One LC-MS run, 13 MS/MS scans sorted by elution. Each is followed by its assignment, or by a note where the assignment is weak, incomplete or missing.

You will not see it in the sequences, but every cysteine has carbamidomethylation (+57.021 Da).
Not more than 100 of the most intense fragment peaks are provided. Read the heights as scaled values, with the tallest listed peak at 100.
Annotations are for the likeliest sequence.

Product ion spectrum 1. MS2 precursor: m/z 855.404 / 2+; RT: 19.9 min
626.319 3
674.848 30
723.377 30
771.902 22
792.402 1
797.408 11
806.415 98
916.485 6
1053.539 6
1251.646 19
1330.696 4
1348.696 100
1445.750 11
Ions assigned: y9 = 916.485; y10 +H = 1053.539; y12 +PT = 1251.646; y12²⁺ = 626.319; y13 +P = 1348.696; y13²⁺ = 674.848; y14 +P = 1445.750; y14²⁺ = 723.377; y15²⁺ +P = 771.902; y13-H2O = 1330.696; prec-H3PO4²⁺ = 806.415
Assignment: S[Phospho]PPPPTHSTQLGAPSR
Confidence: fairly confident
Alternative assignments: none
Theoretical neutral mass: 1708.7934 Da
Backbone bonds with an ion: 6 of 15
Neutral mass: 1708.793 Da

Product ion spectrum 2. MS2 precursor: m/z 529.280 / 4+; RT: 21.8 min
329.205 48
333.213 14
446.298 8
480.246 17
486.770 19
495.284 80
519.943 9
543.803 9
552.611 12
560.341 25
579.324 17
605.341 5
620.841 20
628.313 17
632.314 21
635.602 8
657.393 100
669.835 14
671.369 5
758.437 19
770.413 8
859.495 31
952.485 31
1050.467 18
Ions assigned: y3 +SVK = 333.213; y4 +I = 446.298; y5 +N = 560.341; y6 +P = 657.393; y7 +T = 758.437; y8 +T = 859.495; b11²⁺ = 628.313; b9-H3PO4²⁺ = 495.284; b10-H3PO4²⁺ = 543.803; b11-H3PO4²⁺ = 579.324; b12-H2O²⁺ = 669.835
Assignment: KTKPPRPDS[Phospho]PATTPNISVK
Confidence: leaning
Alternative assignments: KT[Phospho]KPPRPDSPATTPNISVK (doubtful)
Too few site-determining ions to place the modification firmly.
Neutral mass: 2113.091 Da

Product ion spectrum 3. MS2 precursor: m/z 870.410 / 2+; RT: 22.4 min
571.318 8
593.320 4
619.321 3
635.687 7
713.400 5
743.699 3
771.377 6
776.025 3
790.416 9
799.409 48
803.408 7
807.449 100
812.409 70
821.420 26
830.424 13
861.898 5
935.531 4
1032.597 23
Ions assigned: y7 = 807.449; y8 +K = 935.531; y9 +P = 1032.597; y14²⁺ = 771.377; y7-NH3 = 790.416; prec-H3PO4²⁺ = 821.420; prec-NH3²⁺ = 861.898
Assignment: [Gln->pyro-Glu]-QSPGSTS[Phospho]PKPPHTLSR
Confidence: tentative
Alternative assignments: [Gln->pyro-Glu]-QSPGS[Phospho]TSPKPPHTLSR (doubtful); [Gln->pyro-Glu]-QSPGST[Phospho]SPKPPHTLSR (doubtful)
Too few site-determining ions to place the modification firmly.
Neutral mass: 1738.805 Da

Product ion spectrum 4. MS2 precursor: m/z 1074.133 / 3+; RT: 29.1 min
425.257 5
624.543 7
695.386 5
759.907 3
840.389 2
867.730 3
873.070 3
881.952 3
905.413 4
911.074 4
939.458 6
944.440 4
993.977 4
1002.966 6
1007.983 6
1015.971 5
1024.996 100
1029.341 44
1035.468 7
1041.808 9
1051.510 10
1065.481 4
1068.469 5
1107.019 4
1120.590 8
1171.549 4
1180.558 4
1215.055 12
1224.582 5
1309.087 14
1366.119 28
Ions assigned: y3 +LHR = 425.257; y9 = 1120.590; y11²⁺ +IR = 695.386; y12²⁺ +E = 759.907; y14²⁺ +ED = 881.952; y15²⁺ +D = 939.458; y16²⁺ +H = 1007.983; y17²⁺ +S = 1051.510; y19²⁺ +EE = 1180.558; y18-H2O²⁺ = 1107.019; y19-H2O²⁺ = 1171.549; y20-H3PO4²⁺ = 1215.055; y22-H3PO4²⁺ = 1309.087; y23-H3PO4²⁺ = 1366.119; prec-NH3³⁺ = 1068.469
Assignment: EYVNSTS[Phospho]EESHDEDEIRPVQQQDLHR
Confidence: tentative
Alternative assignments: EYVNSTSEES[Phospho]HDEDEIRPVQQQDLHR (doubtful); EYVNS[Phospho]TSEESHDEDEIRPVQQQDLHR (doubtful)
Too few site-determining ions to place the modification firmly.
Neutral mass: 3219.377 Da

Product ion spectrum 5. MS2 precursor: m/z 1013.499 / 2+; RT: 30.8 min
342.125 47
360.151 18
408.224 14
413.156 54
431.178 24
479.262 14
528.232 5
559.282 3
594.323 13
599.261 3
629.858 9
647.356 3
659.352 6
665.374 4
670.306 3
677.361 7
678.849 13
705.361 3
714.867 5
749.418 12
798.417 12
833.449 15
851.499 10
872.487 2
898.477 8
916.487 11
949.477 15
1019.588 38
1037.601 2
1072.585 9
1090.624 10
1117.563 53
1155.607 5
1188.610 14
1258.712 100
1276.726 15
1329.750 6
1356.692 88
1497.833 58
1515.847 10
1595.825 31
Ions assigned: y8 = 949.477; y10 +PA = 1117.563; y10²⁺ = 559.282; y11 +A = 1188.610; y13 +PA = 1356.692; y13²⁺ = 678.849; y16 +PAA = 1595.825; y16²⁺ = 798.417; b4 = 431.178; b5 +P = 528.232; b6 +A = 599.261; b7 +A = 670.306; y8-H3PO4 = 851.499; y10-H3PO4 = 1019.588; y11-H3PO4 = 1090.624; y13-H3PO4 = 1258.712; y13-H3PO4²⁺ = 629.858; y14-H3PO4 = 1329.750; y14-H3PO4²⁺ = 665.374; y14-H2O²⁺ = 705.361; y16-H3PO4 = 1497.833; y16-H3PO4²⁺ = 749.418; b3-H2O = 342.125; int. PAAPA = 408.224; int. PAAPAA = 479.262; int. PAPAEK = 594.323
Assignment: [Acetyl]-SETAPAAPAAPAPAEKT[Phospho]PVK
Confidence: fairly confident
Alternative assignments: none
Theoretical neutral mass: 2024.9820 Da
Backbone bonds with an ion: 7 of 19
Neutral mass: 2024.983 Da

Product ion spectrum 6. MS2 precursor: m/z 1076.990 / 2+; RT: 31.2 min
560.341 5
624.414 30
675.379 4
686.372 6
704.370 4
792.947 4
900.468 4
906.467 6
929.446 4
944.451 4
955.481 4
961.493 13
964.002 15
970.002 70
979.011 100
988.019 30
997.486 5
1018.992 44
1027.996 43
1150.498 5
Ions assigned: y5 = 560.341; y6 +D = 675.379; b6 = 704.370; b6-H2O = 686.372; prec-H3PO4²⁺ = 1027.996
Assignment: RYPSSISS[Phospho]S[Phospho]PQKDLTQAK
Confidence: doubtful
Alternative assignments: RYPSSIS[Phospho]S[Phospho]SPQKDLTQAK (doubtful); RYPSSIS[Phospho]SS[Phospho]PQKDLTQAK (doubtful)
Too few site-determining ions to place the modification firmly.
Neutral mass: 2151.965 Da

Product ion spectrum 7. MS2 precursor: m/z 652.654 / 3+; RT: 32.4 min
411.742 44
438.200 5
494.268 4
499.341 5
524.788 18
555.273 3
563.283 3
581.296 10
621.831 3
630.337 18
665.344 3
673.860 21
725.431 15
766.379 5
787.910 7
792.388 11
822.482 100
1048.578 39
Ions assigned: y4 = 499.341; y6 +PE = 725.431; y7 +P = 822.482; y7²⁺ = 411.742; y9 +PE = 1048.578; y9²⁺ = 524.788; y11²⁺ +PN = 630.337; y12²⁺ +S = 673.860; y14²⁺ +EV = 787.910; y11-NH3²⁺ = 621.831; y12-NH3²⁺ = 665.344; int. PNPE = 438.200
Assignment: TS[Phospho]LEVSPNPEPPEKPVR
Confidence: tentative
Alternative assignments: T[Phospho]SLEVSPNPEPPEKPVR (doubtful)
Too few site-determining ions to place the modification firmly.
Neutral mass: 1954.940 Da

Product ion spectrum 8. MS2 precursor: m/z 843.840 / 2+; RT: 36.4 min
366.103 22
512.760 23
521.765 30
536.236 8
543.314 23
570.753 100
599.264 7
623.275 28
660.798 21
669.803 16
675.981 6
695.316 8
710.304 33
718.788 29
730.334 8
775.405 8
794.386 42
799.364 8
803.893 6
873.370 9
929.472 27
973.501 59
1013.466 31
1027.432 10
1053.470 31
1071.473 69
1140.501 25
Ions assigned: y5 = 623.275; y6 +S = 710.304; y7 +Y = 873.370; y9 +PT = 1071.473; y9²⁺ = 536.236; y12²⁺ +PTS[Phospho] = 718.788; y7-H3PO4 = 775.405; y9-H3PO4 = 973.501; y9-H2O = 1053.470; y10-H3PO4 = 1140.501; y10-H3PO4²⁺ = 570.753; y12-H3PO4²⁺ = 669.803; int. PTS[Phospho] = 366.103
Assignment: YSPTS[Phospho]PTYSPTT[Phospho]PK
Confidence: tentative
Alternative assignments: YSPTS[Phospho]PTYS[Phospho]PTTPK (doubtful); YSPTS[Phospho]PTYSPT[Phospho]TPK (doubtful)
Too few site-determining ions to place the modification firmly.
Neutral mass: 1685.665 Da

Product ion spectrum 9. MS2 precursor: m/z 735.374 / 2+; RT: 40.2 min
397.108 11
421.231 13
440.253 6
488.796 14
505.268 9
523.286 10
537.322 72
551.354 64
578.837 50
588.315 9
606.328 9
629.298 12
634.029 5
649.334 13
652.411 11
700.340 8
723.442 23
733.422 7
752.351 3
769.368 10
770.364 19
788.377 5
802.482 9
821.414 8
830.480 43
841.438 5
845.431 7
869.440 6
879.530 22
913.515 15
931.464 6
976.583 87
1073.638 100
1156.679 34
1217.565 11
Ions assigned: y5 = 551.354; y7 +AT = 723.442; y9 +GV = 879.530; y10 +P = 976.583; y10²⁺ = 488.796; y11 +P = 1073.638; y11²⁺ = 537.322; b3 +SQT[Phospho] = 397.108; y12-H3PO4 = 1156.679; y12-H3PO4²⁺ = 578.837; b7-H3PO4 = 649.334; b9-H3PO4 = 821.414; int. PPGVAT = 523.286
Assignment: SQT[Phospho]PPGVATPPIPK
Confidence: fairly confident
Alternative assignments: S[Phospho]QTPPGVATPPIPK (doubtful)
Too few site-determining ions to place the modification firmly.
Theoretical neutral mass: 1468.7327 Da
Backbone bonds with an ion: 5 of 13
Neutral mass: 1468.733 Da

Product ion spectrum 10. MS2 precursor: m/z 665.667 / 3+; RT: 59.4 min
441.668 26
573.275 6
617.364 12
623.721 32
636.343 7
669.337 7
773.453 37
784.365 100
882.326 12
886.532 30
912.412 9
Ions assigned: y6 = 617.364; y8 +GV = 773.453; y9 +I = 886.532; b7 = 882.326; b7²⁺ = 441.668; b6-H3PO4 = 669.337; b7-H3PO4 = 784.365; b8-H3PO4 = 912.412
Assignment: SNS[Phospho]RLEDQVIGVALQASK
Confidence: tentative
Alternative assignments: S[Phospho]NSRLEDQVIGVALQASK (tentative)
Too few site-determining ions to place the modification firmly.
Neutral mass: 1993.979 Da

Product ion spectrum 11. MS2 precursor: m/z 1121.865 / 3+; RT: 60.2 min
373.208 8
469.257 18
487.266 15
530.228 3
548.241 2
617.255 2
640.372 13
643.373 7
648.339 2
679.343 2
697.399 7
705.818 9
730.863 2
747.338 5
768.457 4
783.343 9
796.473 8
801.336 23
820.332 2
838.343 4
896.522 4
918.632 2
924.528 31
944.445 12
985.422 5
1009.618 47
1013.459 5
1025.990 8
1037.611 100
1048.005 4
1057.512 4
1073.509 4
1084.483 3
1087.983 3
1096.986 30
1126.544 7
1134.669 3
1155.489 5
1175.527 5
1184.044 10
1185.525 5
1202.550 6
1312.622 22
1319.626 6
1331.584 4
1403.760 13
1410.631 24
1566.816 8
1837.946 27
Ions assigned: y5 = 487.266; b6 = 640.372; b7 +G = 697.399; b8 +V = 796.473; b9 +Q = 924.528; b10 +L = 1037.611; b11 +P = 1134.669; b14 +PGD = 1403.760; b15 +Y = 1566.816; y5-H2O = 469.257; y8-H3PO4 = 838.343; y9-H3PO4 = 985.422; y14-H3PO4 = 1410.631; y14-H3PO4²⁺ = 705.818; y22-NH3²⁺ = 1155.489; b18-H2O = 1837.946; a10 = 1009.618; int. PPGDY = 530.228; int. PPGDYS = 617.255
Assignment: RVVLGDGVQLPPGDYSTTPGGTLFS[Phospho]TT[Phospho]PGGTR
Confidence: tentative
Alternative assignments: RVVLGDGVQLPPGDYSTTPGGTLFST[Phospho]T[Phospho]PGGTR (doubtful); RVVLGDGVQLPPGDYSTTPGGTLFS[Phospho]T[Phospho]TPGGTR (doubtful)
Too few site-determining ions to place the modification firmly.
Neutral mass: 3362.573 Da

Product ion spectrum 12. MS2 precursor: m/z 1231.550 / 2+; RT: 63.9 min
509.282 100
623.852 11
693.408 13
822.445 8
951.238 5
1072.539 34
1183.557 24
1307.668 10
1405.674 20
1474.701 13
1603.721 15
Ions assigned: y4 = 509.282; y6 +AL = 693.408; y7 +E = 822.445; y9 +SY = 1072.539; y12 +GFE = 1405.674; y13-H3PO4 = 1474.701; y14-H3PO4 = 1603.721
Assignment: LSIFDANES[Phospho]GFESYEALPQHK
Confidence: leaning
Alternative assignments: LS[Phospho]IFDANESGFESYEALPQHK (doubtful)
Too few site-determining ions to place the modification firmly.
Neutral mass: 2461.085 Da

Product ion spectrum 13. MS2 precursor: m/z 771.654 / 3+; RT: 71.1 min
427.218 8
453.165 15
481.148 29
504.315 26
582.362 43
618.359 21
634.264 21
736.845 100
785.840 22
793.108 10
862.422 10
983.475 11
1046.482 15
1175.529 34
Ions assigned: y4 = 504.315; y5 +N = 618.359; y7 +ED = 862.422; y13²⁺ = 785.840; b4 = 481.148; y9-H3PO4 = 1046.482; y10-H3PO4 = 1175.529; y13-H3PO4²⁺ = 736.845; int. PSLE = 427.218
Assignment: DSDYVYPSLES[Phospho]DEDNPIFK
Confidence: leaning
Alternative assignments: DSDYVYPS[Phospho]LESDEDNPIFK (doubtful)
Too few site-determining ions to place the modification firmly.
Neutral mass: 2311.940 Da

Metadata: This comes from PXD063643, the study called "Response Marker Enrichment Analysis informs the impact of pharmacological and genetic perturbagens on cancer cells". Biological source: Homo sapiens. Experimental condition: strain: MV4-11; material: acute myeloid leukaemia cell line cells; health: acute myeloid leukaemia; treatment: cytarabine; dose: 2 µM; time: 24 h; extract: phosphopeptide enrichment (TiO2). Protein digestion was performed with trypsin. Acquired on Q Exactive.